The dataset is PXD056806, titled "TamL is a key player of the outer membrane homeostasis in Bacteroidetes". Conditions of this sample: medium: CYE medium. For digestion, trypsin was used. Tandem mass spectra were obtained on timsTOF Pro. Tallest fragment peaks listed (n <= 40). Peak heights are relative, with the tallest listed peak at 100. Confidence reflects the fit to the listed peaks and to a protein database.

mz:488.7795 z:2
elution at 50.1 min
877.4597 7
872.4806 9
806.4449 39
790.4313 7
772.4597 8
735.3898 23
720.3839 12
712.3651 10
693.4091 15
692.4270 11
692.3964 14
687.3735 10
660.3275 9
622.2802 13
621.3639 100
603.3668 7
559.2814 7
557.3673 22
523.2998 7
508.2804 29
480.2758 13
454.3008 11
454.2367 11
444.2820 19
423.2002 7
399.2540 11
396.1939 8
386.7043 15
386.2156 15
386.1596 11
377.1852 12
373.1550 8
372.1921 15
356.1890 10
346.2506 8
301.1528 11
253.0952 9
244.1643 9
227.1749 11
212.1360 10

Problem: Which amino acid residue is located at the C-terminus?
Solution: K = lysine.

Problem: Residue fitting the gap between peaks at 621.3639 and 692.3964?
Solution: The match is alanine (A): gap 71.0325, residue mass 71.0371.

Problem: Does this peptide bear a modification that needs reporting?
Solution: Yes, modified as follows: oxidation on M7.

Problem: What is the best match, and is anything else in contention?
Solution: {"GINALIM(+15.99)TK": "near certain"}

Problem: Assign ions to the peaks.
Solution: 356.1890 [b4], 377.1852 [y3-H2O], 444.2820 [y4-CH4SO], 508.2804 [y4], 557.3673 [y5-CH4SO], 621.3639 [y5], 692.3964 [y6], 712.3651 [b7-NH3], 806.4449 [y7]

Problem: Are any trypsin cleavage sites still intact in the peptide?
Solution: No.

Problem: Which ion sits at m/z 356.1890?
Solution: The ion at m/z 356.1890 is b4, corresponding to the first 4 residues (GINA), charge 1+.

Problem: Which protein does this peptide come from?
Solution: Cyclohex-1-ene-1-carbonyl-CoA dehydrogenase (SAMN05444388_103441, A0A1M5LF86), residues 180 to 188; number of other genes with the same peptide: 1.